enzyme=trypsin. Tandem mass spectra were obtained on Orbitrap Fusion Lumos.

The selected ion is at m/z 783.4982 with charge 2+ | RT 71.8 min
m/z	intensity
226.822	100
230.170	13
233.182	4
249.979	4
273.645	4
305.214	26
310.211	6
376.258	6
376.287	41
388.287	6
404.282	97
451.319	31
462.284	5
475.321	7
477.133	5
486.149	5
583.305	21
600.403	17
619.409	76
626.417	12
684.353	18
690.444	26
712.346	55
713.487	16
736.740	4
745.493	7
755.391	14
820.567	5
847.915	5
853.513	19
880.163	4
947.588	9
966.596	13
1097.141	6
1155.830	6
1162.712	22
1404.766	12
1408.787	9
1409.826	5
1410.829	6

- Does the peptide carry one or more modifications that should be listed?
  Yes, the peptide carries a TMTpro tag on the N-terminus and a TMTpro tag on K9.

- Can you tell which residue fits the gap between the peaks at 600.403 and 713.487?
  The spacing comes out at 113.084. That corresponds to leucine or isoleucine (L/I), residue mass 113.084.

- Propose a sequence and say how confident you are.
  (tmtpro)-VPVIYAPAK(tmtpro), probability 0.99

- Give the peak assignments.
  whole tag (305.214) | internal PVI (310.211) | a1 (376.287) | b1 (404.282) | y1 (451.319) | b3 (600.403) | y3 (619.409) | y4 (690.444) | b4 (713.487) | y5 (853.513) | b6 (947.588) | y6 (966.596) | y8 (1162.712)

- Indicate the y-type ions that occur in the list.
  y1, y3, y4, y5, y6 and y8.

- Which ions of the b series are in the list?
  b1, b3, b4 and b6.

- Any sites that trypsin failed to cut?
  There are none.